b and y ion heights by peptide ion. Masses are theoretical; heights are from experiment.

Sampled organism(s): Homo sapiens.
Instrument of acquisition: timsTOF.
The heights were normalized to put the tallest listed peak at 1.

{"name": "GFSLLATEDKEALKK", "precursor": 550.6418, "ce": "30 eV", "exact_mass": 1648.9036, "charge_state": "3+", "m_z": [205.0972,275.2078,292.1292,358.7369,388.2918,405.2133,416.2504,459.3289,480.7717,518.2973,531.2955,531.7769,566.8140,588.3715,589.3344,596.2982,623.3561,679.8981,716.4665,723.4141,819.4247,831.4935,934.4517,960.5360,1061.5837,1062.5466,1132.6208,1245.7048], "ab": [0.05,0.08,0.19,0.07,0.06,0.07,0.09,0.16,0.09,0.03,0.34,0.06,0.71,0.26,0.03,0.04,0.93,0.34,0.20,1.00,0.05,0.26,0.03,0.28,0.24,0.03,0.29,0.09], "label": ["b2","y2","b3","y6^2+","y3","b4","y7^2+","y4","y8^2+","b5","y9^2+","b10^2+","y10^2+","y5","b6","b11^2+","y11^2+","y12^2+","y6","y13^2+","b8","y7","b9","y8","y9","b10","y10","y11"]}

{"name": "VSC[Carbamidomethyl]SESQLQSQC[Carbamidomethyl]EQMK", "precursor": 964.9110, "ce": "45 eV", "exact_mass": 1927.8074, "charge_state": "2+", "m_z": [563.2130,695.2851,778.3036,891.3876,910.3757,1019.4462,1038.4343,1106.4783,1151.5183,1279.5769], "ab": [0.75,0.83,0.25,0.20,1.00,0.62,0.87,0.52,0.29,0.27], "label": ["b5","y5","b7","b8","y7","b9","y8","b10","y9","y10"]}

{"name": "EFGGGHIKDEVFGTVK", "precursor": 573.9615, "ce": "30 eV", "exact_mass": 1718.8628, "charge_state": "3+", "m_z": [347.2289,404.2504,551.3188,568.3215,636.8510,650.3872,693.8724,698.3256,722.3832,779.4298,787.3859,795.9174,894.4567,1022.5517], "ab": [0.22,0.40,1.00,0.32,0.07,0.19,0.45,0.34,0.90,0.11,0.27,0.35,0.11,0.58], "label": ["y3","y4","y5","y10^2+","y11^2+","y6","y13^2+","b7","y14^2+","y7","b15^2+","y15^2+","y8","y9"]}

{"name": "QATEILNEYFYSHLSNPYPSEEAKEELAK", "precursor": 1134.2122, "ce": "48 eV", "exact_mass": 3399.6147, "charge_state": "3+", "m_z": [301.1506,430.1932,543.2773,589.3192,615.8143,656.3614,745.8723,846.4098,899.4469,917.4938,955.9496,1062.5103,1096.5289,1133.5685,1134.5341,1209.5786,1230.6212,1316.1161,1373.1376,1429.6796,1486.2217], "ab": [0.45,1.00,0.54,0.65,0.78,0.24,0.43,0.79,0.39,0.22,0.50,0.37,0.46,0.69,0.72,0.63,0.18,0.53,0.20,0.70,0.45], "label": ["b3","b4","b5","y5","y11^2+","b6","y13^2+","y15^2+","b8","y8","b16^2+","b9","y19^2+","y10","b19^2+","b10","y11","y22^2+","y23^2+","y24^2+","y25^2+"]}

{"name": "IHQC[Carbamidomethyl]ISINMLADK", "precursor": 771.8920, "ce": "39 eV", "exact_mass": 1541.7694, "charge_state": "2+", "m_z": [262.1397,379.2088,446.2609,539.2395,577.3014,652.3235,691.3444,739.3556,891.4604,966.4825,1004.5445,1097.5231,1164.5752,1281.6442,1292.6337,1396.6711], "ab": [0.43,0.54,0.21,0.53,0.15,1.00,0.26,0.43,0.60,0.19,0.35,0.07,0.22,0.24,0.21,0.60], "label": ["y2","b3","y4","b4","y5","b5","y6","b6","y8","b8","y9","b9","y10","b11","y11","b12"]}

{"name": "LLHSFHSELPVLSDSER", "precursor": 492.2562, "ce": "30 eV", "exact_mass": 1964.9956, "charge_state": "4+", "m_z": [364.2343,368.2005,391.1936,411.7165,476.2378,506.2205,532.7798,593.2526,598.3348,630.8404,706.3366,735.3937,758.3755,805.4050,951.4683], "ab": [0.56,0.60,0.89,0.79,0.76,0.82,0.98,0.81,0.67,1.00,0.23,0.64,0.23,0.58,0.61], "label": ["b3","b6^2+","y3","b7^2+","b8^2+","y4","b9^2+","y5","b5","b11^2+","y6","b6","y13^2+","y7","b8"]}

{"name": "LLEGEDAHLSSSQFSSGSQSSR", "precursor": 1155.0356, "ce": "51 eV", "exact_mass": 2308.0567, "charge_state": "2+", "m_z": [477.2416,1152.5531,1157.5182,1331.5822,1367.6438,1444.6663], "ab": [1.00,0.60,0.51,0.62,0.99,0.48], "label": ["y4","b11","y11","y13","b13","y14"]}

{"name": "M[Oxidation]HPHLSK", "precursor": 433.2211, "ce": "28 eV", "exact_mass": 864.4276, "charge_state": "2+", "m_z": [285.1016,347.2289,382.1544,484.2878,519.2133,581.3406,632.2973,718.3995,719.3293], "ab": [0.38,0.10,0.68,0.28,0.93,0.97,0.78,1.00,0.85], "label": ["b2","y3","b3","y4","b4","y5","b5","y6","b6"]}

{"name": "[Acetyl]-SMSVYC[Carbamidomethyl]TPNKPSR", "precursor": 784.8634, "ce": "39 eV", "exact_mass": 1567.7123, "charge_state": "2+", "m_z": [359.2037,601.3416,610.2542,698.3944,799.4421,959.4727,1122.5360,1221.6045,1308.6365], "ab": [0.50,1.00,0.83,0.96,0.33,0.51,0.82,0.31,0.50], "label": ["y3","y5","b5","y6","y7","y8","y9","y10","y11"]}

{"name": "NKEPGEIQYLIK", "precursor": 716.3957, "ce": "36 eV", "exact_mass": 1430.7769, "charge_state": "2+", "m_z": [243.1452,372.1878,373.2809,526.2620,536.3442,655.3046,664.4028,768.3887,777.4869,896.4472,906.5295,963.5510,1059.5105,1060.6038,1172.5946,1189.6464,1285.6787,1317.7413], "ab": [0.28,0.88,0.28,0.09,0.28,0.12,0.48,0.31,0.14,1.00,0.19,0.08,0.10,0.42,0.14,0.58,0.17,0.12], "label": ["b2","b3","y3","b5","y4","b6","y5","b7","y6","b8","y7","y8","b9","y9","b10","y10","b11","y11"]}

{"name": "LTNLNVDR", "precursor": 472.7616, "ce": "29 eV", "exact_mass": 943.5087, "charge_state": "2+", "m_z": [290.1459,329.1819,389.2143,503.2572,616.3413,730.3842,770.4043,831.4319], "ab": [0.23,0.44,0.62,0.79,0.51,1.00,0.21,0.97], "label": ["y2","b3","y3","y4","y5","y6","b7","y7"]}